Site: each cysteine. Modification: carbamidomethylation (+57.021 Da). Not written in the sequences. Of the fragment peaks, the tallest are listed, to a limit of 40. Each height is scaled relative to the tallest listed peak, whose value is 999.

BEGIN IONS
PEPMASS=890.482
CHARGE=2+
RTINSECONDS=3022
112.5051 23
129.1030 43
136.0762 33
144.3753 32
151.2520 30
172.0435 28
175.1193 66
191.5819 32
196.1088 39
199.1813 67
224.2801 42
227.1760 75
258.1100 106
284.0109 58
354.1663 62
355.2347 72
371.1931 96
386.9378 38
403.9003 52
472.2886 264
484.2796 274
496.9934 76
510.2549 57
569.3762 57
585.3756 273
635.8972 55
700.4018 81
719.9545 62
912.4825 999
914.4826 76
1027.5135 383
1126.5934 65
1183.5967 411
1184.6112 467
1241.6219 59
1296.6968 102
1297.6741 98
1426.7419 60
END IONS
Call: LLQELGVDPDDLPVTR, probability 99%
Chemical formula: C78H130N20O27
Cleavages seen: 11 of 15
Species: Homo sapiens
Order taken from the database: P9-D10, P13-T15
Assignments: 912.4825 = y8; 1183.5967 = y11; 1027.5135 = y9; 484.2796 = b4; 585.3756 = y5; 472.2886 = y4; 258.1100 = internal QE; 1296.6968 = y12; 371.1931 = internal LQE; 700.4018 = y6; 227.1760 = b2; 355.2347 = b3; 199.1813 = a2; 175.1193 = y1; 1126.5934 = y10

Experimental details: Source organism: Homo sapiens. Dissociation method: HCD.